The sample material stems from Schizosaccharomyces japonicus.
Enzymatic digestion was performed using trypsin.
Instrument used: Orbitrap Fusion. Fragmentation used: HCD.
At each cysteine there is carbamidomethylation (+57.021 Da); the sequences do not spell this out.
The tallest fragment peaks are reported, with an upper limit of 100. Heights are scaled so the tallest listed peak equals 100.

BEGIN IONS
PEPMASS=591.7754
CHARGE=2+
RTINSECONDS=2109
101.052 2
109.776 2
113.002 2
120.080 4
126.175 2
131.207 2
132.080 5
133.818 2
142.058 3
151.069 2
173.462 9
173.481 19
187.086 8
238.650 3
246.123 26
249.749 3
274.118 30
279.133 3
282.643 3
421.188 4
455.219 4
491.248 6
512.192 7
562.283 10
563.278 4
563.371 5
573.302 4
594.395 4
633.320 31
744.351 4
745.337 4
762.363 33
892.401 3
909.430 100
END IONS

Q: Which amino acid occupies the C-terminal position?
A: The residue is lysine (K).

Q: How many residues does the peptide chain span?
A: 10 amino acid residues.

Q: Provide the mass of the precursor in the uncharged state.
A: That works out to 1181.536 Da: (m/z − 1.00728) × 2.

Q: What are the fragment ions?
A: y4 at 491.248, y5 +A at 562.283, y6 +A at 633.320, y7 +E at 762.363, y8 +F at 909.430, y8^2+ at 455.219, b2 +SW at 274.118, b3 +F at 421.188, y7-H2O at 744.351, y7-NH3 at 745.337, y8-NH3 at 892.401, a2 at 246.123, imm F at 120.080

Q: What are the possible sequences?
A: SWFEAANTEK
Confidence: 99%

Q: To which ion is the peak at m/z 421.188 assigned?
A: The identity of the m/z 421.188 peak is b3: the first 3 residues (SWF), charge 1+.

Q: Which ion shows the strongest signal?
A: The peak at m/z 909.430 is y8: the last 8 residues (FEAANTEK), charge 1+.